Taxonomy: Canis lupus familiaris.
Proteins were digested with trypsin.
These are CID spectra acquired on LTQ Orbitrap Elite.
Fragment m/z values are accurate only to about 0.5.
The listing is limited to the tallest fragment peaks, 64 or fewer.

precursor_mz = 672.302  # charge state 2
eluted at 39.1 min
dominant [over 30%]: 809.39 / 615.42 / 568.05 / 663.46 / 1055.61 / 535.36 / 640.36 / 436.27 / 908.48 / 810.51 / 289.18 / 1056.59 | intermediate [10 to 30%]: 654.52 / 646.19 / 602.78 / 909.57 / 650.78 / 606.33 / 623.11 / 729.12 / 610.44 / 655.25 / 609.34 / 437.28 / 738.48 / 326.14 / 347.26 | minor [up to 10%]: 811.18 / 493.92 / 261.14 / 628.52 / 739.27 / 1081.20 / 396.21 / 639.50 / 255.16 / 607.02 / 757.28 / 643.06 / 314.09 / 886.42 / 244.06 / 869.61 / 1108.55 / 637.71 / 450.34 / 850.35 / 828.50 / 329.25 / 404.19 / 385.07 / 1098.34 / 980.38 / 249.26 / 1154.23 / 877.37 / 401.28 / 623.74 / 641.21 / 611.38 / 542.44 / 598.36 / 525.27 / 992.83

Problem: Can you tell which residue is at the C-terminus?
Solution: Lysine (K)

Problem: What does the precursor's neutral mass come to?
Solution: 1342.589 Da; that is (m/z − 1.00728) times 2.

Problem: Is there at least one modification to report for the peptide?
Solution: Yes, propionamide on C2 and oxidation on M3.

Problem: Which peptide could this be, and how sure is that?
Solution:
1. NC(+71.04)M(+15.99)VAEDFTVK (0.90)

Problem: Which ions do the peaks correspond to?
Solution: 261.14 is a2+; 289.18 is b2+; 329.25 is y3-H2O+; 347.26 is y3+; 436.27 is b3+; 437.28 is b3+ iso1; 535.36 is b4+; 606.33 is b5+; 609.34 is y5+; 615.42 is y10++; 663.46 is precursor-H2O++; 738.48 is y6+; 809.39 is y7+; 810.51 is y7+ iso1; 850.35 is b7+; 908.48 is y8+; 909.57 is y8+ iso1; 980.38 is b8-NH3+; 1055.61 is y9+; 1056.59 is y9+ iso1; 1098.34 is b9+